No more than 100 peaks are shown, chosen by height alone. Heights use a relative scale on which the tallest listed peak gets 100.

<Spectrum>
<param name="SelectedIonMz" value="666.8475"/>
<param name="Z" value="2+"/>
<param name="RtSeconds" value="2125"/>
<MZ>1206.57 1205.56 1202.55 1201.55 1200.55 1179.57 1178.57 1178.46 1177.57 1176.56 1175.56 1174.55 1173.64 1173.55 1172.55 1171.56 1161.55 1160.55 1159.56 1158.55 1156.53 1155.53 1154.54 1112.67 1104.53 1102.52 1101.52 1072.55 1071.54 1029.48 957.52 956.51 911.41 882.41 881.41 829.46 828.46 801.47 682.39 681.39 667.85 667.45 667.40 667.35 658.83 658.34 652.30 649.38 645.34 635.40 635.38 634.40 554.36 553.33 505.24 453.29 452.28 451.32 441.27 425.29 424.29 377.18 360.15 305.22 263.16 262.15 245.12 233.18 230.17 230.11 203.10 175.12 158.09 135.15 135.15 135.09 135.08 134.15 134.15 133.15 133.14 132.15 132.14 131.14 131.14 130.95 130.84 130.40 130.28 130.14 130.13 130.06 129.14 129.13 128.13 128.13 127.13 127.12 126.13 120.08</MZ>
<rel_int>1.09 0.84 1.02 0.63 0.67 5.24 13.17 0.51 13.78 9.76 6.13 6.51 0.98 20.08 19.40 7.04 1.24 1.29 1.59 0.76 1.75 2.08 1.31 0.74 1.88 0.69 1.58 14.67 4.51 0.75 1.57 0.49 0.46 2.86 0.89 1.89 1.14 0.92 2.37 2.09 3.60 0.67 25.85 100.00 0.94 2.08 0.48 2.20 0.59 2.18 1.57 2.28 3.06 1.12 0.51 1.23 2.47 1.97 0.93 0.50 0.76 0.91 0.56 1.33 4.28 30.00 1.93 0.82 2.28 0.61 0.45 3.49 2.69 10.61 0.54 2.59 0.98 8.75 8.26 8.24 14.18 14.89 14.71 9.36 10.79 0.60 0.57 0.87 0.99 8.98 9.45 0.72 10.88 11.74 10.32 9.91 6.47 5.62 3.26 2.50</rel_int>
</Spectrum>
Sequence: [+304.2071]-FTQFQDSR
Probability correct: 0.99
Modified residues: a TMTpro tag on the N-terminus
Monoisotopic mass: 1331.6795 Da
Precursor error: +0.7 ppm
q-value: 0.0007
Protein match: Gamma-aminobutyric acid type B receptor subunit 2 (Gabbr2, Q80T41)
Position in protein: 427-434
Organism: Mus musculus
Fragment ions:
mz,ion
120.08,Imm-F
126.13,tag reporter
127.12,tag reporter
127.13,tag reporter
128.13,tag reporter
128.13,tag reporter
129.13,tag reporter
129.14,tag reporter
130.13,tag reporter
130.14,tag reporter
131.14,tag reporter
131.14,tag reporter
132.14,tag reporter
132.15,tag reporter
133.14,tag reporter
133.15,tag reporter
134.15,tag reporter
134.15,tag reporter
135.15,tag reporter
135.15,tag reporter
158.09,y1-NH3
175.12,y1
245.12,y2-NH3
262.15,y2
263.16,y2 iso1
305.22,intact tag
360.15,y3-NH3
377.18,y3
424.29,a1
452.28,b1
453.29,b1 iso1
505.24,y4
553.33,b2
652.30,y5
681.39,b3
828.46,b4
881.41,y7
956.51,b5
1071.54,b6

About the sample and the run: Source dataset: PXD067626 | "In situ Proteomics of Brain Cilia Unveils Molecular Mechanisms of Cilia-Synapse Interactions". The sample analysed here came from Mus musculus. Sample details: extract: streptavidin-enriched biotinylated proteins; fraction: fraction 7. The protein sample was treated with trypsin for digestion. Fragmentation: HCD.